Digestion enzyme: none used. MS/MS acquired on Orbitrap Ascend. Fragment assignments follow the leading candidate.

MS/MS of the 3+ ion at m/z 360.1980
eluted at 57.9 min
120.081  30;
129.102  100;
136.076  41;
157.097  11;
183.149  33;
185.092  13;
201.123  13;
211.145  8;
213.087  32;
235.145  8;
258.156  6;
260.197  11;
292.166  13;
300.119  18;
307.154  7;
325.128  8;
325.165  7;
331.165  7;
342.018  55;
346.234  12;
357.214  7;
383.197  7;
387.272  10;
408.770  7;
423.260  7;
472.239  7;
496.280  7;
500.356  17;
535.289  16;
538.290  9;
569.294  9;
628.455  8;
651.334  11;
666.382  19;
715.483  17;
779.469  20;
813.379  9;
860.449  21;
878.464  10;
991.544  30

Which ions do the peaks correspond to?
  260.197 y_2
  423.260 y_3
  538.290 y_4
  666.382 y_5
  779.469 y_6
  991.544 y_8
  496.280 y_8(2+)
  185.092 b_2
  300.119 b_3
  157.097 a_2
  357.214 int DIK
  472.239 int DIKD
  535.289 int KDYK
  569.294 int PDIKD
  136.076 Y immonium

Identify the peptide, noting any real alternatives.
SPDIKDYKL, 0.99

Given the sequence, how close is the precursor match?
The deviation from the calculated m/z of 360.1975 is +1.4 ppm.